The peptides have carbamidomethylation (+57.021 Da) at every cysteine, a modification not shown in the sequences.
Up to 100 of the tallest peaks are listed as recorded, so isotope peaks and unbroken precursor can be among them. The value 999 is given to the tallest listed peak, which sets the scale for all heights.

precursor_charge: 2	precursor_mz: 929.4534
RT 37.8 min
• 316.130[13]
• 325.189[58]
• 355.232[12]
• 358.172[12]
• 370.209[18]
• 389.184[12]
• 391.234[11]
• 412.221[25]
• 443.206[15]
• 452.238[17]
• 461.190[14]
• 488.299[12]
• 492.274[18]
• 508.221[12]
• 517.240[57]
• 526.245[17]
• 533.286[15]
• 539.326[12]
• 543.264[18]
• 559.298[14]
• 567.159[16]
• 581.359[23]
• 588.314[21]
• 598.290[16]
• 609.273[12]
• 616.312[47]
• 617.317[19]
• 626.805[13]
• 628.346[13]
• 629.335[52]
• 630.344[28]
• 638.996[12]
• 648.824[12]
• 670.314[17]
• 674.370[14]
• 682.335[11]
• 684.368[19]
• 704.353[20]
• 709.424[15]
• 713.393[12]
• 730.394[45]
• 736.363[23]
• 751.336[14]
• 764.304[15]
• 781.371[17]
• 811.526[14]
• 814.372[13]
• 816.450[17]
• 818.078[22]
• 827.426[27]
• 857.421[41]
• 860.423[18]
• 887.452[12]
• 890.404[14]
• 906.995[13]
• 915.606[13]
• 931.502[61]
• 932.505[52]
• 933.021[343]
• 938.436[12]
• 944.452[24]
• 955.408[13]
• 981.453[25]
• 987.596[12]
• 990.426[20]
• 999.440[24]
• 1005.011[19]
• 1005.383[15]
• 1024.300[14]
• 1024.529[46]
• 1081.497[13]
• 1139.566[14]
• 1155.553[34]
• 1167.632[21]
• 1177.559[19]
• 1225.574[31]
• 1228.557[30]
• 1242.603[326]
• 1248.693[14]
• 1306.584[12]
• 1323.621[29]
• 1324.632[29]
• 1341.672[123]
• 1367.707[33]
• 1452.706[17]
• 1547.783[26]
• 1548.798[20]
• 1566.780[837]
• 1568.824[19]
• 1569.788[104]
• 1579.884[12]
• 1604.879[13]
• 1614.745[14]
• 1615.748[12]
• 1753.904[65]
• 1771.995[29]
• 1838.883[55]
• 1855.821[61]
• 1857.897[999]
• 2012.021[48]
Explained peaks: 325.189: internal PQV; 389.184: b4; 391.234: y3; 412.221: internal PQVS; 517.240: b5; 543.264: internal PQVSM; 588.314: a6; 598.290: b6-H2O; 616.312: b6; 617.317: b6 iso1; 629.335: y5; 630.344: y5 iso1; 730.394: y6; 857.421: y14 2+; 860.423: y7-NH3; 981.453: b9; 1024.529: y8; 1155.553: y9; 1225.574: y10-NH3; 1242.603: y10; 1341.672: y11; 1452.706: y12-NH3; 1566.780: y13; 1614.745: b14; 1615.748: b14 iso1; 1857.897: precursor
Peptide matches:
1) SGFPQVSMFFTHTFPK (0.99)
Mods: none | Calculated mass: 1856.8920 Da | Matched intensity: 61% | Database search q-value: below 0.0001 | Species: Homo sapiens | Measured neutral mass: 1856.892 Da | Order taken from the database: S1-G2, H12-T13, P15-K16

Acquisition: Origin (species): Homo sapiens. The digesting enzyme was trypsin. MS instrument: maXis.